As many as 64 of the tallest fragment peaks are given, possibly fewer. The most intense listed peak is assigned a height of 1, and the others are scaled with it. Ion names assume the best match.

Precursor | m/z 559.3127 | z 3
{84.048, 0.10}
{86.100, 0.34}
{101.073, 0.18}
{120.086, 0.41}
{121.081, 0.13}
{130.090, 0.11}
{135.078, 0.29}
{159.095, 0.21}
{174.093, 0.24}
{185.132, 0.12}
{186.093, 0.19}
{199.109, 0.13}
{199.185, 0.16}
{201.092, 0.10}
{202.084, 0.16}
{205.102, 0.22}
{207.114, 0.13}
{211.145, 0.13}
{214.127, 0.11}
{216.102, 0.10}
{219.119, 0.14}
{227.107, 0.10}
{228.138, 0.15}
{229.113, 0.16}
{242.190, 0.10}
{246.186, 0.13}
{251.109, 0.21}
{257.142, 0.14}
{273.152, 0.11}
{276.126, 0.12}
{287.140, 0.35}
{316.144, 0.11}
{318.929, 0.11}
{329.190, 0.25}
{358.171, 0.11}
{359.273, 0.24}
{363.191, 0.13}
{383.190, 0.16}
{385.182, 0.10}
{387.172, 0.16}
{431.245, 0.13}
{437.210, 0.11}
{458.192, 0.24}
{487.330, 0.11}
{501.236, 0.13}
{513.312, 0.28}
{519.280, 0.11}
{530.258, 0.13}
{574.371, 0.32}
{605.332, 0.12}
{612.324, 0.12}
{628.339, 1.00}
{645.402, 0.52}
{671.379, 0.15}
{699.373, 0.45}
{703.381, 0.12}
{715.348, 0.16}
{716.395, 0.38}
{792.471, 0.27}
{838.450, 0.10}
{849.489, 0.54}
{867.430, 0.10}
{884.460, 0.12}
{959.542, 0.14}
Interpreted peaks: [(246.19, "y(2)"), (359.27, "y(3)"), (487.33, "y(4)"), (645.40, "y(6)"), (792.47, "y(7)"), (242.19, "b(2)"), (513.31, "b(5)"), (628.34, "b(6)"), (699.37, "b(7)"), (884.46, "b(9)"), (130.09, "y(1)-NH3"), (959.54, "y(9)-H2O"), (867.43, "b(9)-NH3"), (671.38, "a(7)"), (287.14, "int ASQ"), (101.07, "imm. Q")]
Suggested sequence: KLEAADANAFASQLVK, high, 99%
Mods: none; Molecular formula: C74H122N20O24; Precursor error: +13.2 ppm; Intensity explained: 34%; Protein match: Electron transfer flavoprotein subunit beta (DLM75_00265, A0A4R9L3Q6); Position in protein: 229-244

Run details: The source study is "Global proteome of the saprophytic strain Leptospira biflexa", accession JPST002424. Sample details: organism: Leptospira biflexa; strain: serovar Patoc strain Patoc 1 (Paris); fraction: gel section 10. Proteolytic enzyme: trypsin. Spectrometer: Q Exactive.